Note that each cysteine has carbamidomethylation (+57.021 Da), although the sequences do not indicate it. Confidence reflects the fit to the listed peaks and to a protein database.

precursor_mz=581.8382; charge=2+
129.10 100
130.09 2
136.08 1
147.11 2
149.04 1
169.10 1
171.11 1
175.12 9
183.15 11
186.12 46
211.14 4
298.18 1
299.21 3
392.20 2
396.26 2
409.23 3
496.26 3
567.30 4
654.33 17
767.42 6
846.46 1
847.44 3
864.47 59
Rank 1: LGKPISASPHR, 99%
Mods: none
Formula: C51H87N17O14
Precursor mass error: +0.0 ppm
Backbone bonds with an ion: 8 of 10
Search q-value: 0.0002
From protein: Cystathionine beta-synthase (CBS, A0A8V0Y6C9)
Residues: 84-94
Protein's organism: Gallus gallus
Residues the ladder does not order: L1-G2, P9-H10
Peak identities: 175.12 (y1); 409.23 (y3); 496.26 (y4); 567.30 (y5); 654.33 (y6); 767.42 (y7); 864.47 (y8); 171.11 (b2); 299.21 (b3); 396.26 (b4); 392.20 (y3-NH3); 846.46 (y8-H2O); 847.44 (y8-NH3); 183.15 (int(PI-CO)); 186.12 (int(GK)); 211.14 (int(PI)); 298.18 (int(PIS))

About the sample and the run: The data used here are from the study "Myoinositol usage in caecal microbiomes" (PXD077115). Sampled organism(s): Gallus gallus. Experimental condition: material: enrichment culture cell pellet from caecal digesta; treatment: 13C-labelled myo-inositol, 1 mM; dose: 1 mM; time: 8 hour incubation; medium: anaerobic minimal medium, 39 °C. Enzymatic digestion was performed using trypsin. Instrument = Q Exactive HF; fragmentation = HCD.